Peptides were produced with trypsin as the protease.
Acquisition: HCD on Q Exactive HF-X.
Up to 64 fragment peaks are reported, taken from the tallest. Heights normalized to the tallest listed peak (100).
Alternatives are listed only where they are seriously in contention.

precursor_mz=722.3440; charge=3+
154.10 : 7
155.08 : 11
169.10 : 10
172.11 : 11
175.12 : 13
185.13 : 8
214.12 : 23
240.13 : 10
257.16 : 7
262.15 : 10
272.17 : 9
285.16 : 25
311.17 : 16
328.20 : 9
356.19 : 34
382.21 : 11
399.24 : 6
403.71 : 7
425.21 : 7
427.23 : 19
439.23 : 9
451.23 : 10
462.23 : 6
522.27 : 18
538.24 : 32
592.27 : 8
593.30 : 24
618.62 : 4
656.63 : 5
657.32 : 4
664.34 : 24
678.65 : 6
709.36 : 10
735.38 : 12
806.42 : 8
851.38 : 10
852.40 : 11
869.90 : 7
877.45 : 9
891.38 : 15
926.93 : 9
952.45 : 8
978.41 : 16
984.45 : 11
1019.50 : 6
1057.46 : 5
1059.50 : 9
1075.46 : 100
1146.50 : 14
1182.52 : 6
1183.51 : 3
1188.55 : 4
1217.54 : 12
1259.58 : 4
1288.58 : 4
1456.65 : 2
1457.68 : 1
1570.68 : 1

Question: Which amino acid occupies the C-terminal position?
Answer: Residue: arginine (R).

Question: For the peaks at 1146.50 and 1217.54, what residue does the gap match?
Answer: Between the peaks lies a gap of 71.04, matching alanine (A), for which the residue mass is 71.04.

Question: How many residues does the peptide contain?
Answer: 25 residues.

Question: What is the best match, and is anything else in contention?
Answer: AAAAAAPAGGPAAAAPSGENEAESR
Confidence: very high, 99%

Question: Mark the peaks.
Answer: 175.12 = y1 | 262.15 = y2 | 462.23 = y4 | 891.38 = y8 | 978.41 = y9 | 1075.46 = y10 | 538.24 = y10++ | 1146.50 = y11 | 1217.54 = y12 | 1288.58 = y13 | 869.90 = y19++ | 214.12 = b3 | 285.16 = b4 | 356.19 = b5 | 427.23 = b6 | 709.36 = b10 | 806.42 = b11 | 877.45 = b12 | 1057.46 = y10-H2O | 257.16 = a4 | 328.20 = a5 | 399.24 = a6 | 155.08 = int GP | 169.10 = int AP | 240.13 = int AAP | 311.17 = int AAAP | 382.21 = int PAAAA | 451.23 = int PAGGPA

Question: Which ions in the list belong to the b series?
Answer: b3, b4, b5, b6, b10, b11 and b12.

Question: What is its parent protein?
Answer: Transcription intermediary factor 1-alpha (Trim24, Q64127), residues 8 to 32.

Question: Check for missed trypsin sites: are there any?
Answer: None were missed.